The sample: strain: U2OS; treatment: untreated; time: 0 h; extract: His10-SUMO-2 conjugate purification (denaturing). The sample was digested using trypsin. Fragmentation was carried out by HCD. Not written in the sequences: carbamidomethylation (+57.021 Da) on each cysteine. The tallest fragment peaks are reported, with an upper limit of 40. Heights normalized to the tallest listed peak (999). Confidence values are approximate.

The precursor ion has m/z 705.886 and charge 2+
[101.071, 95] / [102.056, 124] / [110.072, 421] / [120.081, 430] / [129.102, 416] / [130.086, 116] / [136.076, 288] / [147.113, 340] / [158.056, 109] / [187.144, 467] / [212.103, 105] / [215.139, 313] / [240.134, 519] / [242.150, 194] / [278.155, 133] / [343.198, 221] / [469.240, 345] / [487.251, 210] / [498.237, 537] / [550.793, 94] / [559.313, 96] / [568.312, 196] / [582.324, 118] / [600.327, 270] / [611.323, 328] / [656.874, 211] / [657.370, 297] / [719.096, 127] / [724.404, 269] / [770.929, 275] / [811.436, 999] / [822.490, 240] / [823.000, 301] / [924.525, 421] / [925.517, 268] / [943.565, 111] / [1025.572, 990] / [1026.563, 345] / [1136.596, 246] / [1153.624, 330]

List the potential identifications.
(+43.01)-TLQTISLLGYMK
Probability: 0.99

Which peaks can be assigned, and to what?
101.071 = immonium Q | 129.102 = y1-H2O | 130.086 = y1-NH3 | 136.076 = immonium Y | 147.113 = y1 | 187.144 = internal-TI-CO | 215.139 = internal-TI | 240.134 = b2-H2O | 242.150 = internal-LQ | 278.155 = y2 | 343.198 = internal-LQT | 469.240 = b4-H2O | 487.251 = b4 | 498.237 = y4 | 568.312 = y10-H2O²⁺ | 582.324 = b5-H2O | 600.327 = b5 | 611.323 = y5 | 724.404 = y6 | 811.436 = y7 | 924.525 = y8 | 1025.572 = y9 | 1136.596 = y10-NH3 | 1153.624 = y10

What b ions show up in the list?
b4 and b5.

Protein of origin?
SWI/SNF-related matrix-associated actin-dependent regulator of chromatin subfamily A member 5 (SMARCA5, O60264), residues 212 to 223.

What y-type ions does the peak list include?
y1, y2, y4, y5, y6, y7, y8, y9 and y10.

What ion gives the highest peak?
The ion at m/z 811.436 is y7, corresponding to the last 7 residues (SLLGYMK), charge 1+.